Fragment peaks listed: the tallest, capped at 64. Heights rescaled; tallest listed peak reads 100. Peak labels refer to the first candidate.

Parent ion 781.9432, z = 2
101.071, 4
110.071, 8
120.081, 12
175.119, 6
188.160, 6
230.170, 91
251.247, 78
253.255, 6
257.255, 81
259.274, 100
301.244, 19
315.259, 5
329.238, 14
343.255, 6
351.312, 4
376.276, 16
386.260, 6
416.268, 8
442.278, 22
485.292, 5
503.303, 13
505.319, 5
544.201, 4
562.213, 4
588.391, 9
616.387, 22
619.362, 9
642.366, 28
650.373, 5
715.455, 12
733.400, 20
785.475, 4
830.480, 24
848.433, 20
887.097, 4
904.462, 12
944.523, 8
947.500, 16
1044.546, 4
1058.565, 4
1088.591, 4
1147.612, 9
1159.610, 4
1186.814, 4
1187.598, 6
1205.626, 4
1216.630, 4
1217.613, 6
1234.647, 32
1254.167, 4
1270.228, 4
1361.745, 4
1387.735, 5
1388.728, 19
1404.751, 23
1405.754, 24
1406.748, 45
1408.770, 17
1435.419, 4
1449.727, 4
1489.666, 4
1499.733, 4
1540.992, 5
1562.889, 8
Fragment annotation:
ion	m/z
y1 +K[TMT6plex]	376.276
y2 +E	505.319
y3 +N	619.362
y4 +N	733.400
y5 +D	848.433
y6 +V	947.500
y8 +SL	1147.612
y9 +S	1234.647
b1 +[TMT6plex]-V	329.238
b2 +S	416.268
b3 +S	503.303
b4 +L	616.387
b5 +V	715.455
b6 +D	830.480
b7 +N	944.523
b8 +N	1058.565
b9 +E	1187.598
y9-H2O	1216.630
y9-NH3	1217.613
b3-H2O	485.292
a1	301.244
a4	588.391
a9	1159.610
cleaved tag	230.170
Leading candidate: [TMT6plex]-VSSLVDNNEK[TMT6plex]
Confidence in the match: very strong, 99%
Formula: C61[13C]8H117N15[15N]2O23
Calculated mass: 1561.8717 Da
Precursor error: +0.1 ppm
Bonds covered: 9 of 9
Protein match: Eukaryotic translation initiation factor 3 subunit C (MGAL_10B020145, A0A8B6D4L3)
Residues: 820-829
Order not fixed by the main ion series: none

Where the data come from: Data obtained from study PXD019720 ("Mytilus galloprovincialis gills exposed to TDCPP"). Species sampled: Mytilus galloprovincialis. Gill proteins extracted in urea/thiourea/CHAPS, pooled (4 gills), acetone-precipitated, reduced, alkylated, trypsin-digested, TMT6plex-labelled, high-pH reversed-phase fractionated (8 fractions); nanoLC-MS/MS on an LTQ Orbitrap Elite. Experimental condition: run type: fraction series; material: gills; mixed conditions: control, solvent control (acetone) and TDCPP 10 µg/L at 7 and 28 days; extract: high pH reversed-phase peptide fraction; fraction: fraction 4. The sample was digested using trypsin. Instrument for these spectra: LTQ Orbitrap Elite.